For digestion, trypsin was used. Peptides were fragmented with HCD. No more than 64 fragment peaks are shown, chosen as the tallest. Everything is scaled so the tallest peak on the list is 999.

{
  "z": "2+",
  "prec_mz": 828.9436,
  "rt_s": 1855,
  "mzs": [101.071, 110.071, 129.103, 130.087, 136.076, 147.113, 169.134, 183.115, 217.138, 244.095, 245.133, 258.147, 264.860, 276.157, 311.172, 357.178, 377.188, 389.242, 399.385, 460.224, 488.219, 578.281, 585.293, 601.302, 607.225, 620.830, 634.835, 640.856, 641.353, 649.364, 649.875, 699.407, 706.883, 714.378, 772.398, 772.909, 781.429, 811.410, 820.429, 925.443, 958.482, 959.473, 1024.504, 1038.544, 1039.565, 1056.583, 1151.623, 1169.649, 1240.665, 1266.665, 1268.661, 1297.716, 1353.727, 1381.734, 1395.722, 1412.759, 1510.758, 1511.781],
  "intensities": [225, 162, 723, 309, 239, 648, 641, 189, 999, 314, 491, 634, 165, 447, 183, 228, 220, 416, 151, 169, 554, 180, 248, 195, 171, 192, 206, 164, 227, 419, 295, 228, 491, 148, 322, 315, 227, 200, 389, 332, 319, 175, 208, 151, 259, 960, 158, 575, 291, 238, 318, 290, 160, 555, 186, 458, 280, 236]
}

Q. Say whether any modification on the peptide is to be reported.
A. No, none to report.

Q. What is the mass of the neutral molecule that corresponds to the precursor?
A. Neutral mass: 1655.873 Da; formula: (m/z − 1.00728) × 2.

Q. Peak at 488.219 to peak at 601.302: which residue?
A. It works out to 113.083, which fits leucine or isoleucine (L/I) (residue mass 113.084).

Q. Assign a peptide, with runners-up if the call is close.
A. LMDQINSRPNVLEK - firm

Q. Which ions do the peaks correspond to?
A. {"Q immonium": 101.071, "y1-H2O": 129.103, "y1-NH3": 130.087, "y1": 147.113, "a2": 217.138, "int(DQ)": 244.095, "b2": 245.133, "y2-H2O": 258.147, "y2": 276.157, "int(PNV)": 311.172, "int(DQI)": 357.178, "y3": 389.242, "a4": 460.224, "b4": 488.219, "b10 2+": 585.293, "b5": 601.302, "b11 2+": 634.835, "y11-NH3 2+": 640.856, "y11-NH3 2+ isotope": 641.353, "y11 2+": 649.364, "y6": 699.407, "y12 2+": 706.883, "y13 2+": 772.398, "precursor-NH3 2+": 820.429, "b8": 958.482, "y9-NH3": 1039.565, "y9": 1056.583, "b11": 1268.661, "y11": 1297.716, "b12": 1381.734, "y12-NH3": 1395.722, "y12": 1412.759, "b13": 1510.758}

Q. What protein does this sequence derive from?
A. Uncharacterized protein YGL041W-A, mitochondrial (YGL041W-A, P0C5N3), residues 64 to 77.

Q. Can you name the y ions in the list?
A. y1, y2, y3, y6, y9, y11, y12 and y13.

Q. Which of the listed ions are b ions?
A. b2, b4, b5, b8, b10, b11, b12 and b13.

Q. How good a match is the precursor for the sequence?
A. m/z (calc) = 828.9405; error = +3.7 ppm.